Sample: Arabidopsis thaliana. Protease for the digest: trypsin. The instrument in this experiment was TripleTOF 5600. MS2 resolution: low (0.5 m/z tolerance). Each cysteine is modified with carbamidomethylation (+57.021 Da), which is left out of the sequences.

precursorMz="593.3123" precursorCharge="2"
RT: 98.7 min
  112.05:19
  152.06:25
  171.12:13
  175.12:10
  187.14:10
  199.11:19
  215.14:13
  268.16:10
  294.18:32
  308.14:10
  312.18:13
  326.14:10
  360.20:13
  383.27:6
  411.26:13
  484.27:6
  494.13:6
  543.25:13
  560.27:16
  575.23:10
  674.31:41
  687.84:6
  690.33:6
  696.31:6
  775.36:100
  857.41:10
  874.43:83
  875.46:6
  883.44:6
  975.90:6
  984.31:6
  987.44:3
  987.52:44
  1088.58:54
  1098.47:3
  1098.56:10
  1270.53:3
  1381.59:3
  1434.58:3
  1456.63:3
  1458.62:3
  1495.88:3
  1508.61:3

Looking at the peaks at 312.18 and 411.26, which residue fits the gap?
The distance between the peaks is 99.08, which fits the residue mass of valine (V), 99.07.

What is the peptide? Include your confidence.
PTIVTNAEGQR
Reliability: very likely
Runners-up: (-17.03)-QSIVTENRQK - long shot
More than one sequence is compatible with the scan.

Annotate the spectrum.
mz,ion
175.12,y1
360.20,y3
560.27,y5
674.31,y6
775.36,y7
874.43,y8
987.52,y9
1088.58,y10
199.11,b2
312.18,b3
411.26,b4
883.44,b9
543.25,y5-NH3
857.41,y8-NH3
294.18,b3-H2O
171.12,a2
383.27,a4
484.27,a5
875.46,y8 isotope

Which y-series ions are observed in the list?
y1, y3, y5, y6, y7, y8, y9 and y10.

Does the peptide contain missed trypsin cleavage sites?
No missed sites.

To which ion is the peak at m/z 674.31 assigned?
mz=674.31; ion=y6; description=the last 6 residues (NAEGQR), charge 1+

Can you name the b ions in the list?
b2, b3, b4 and b9.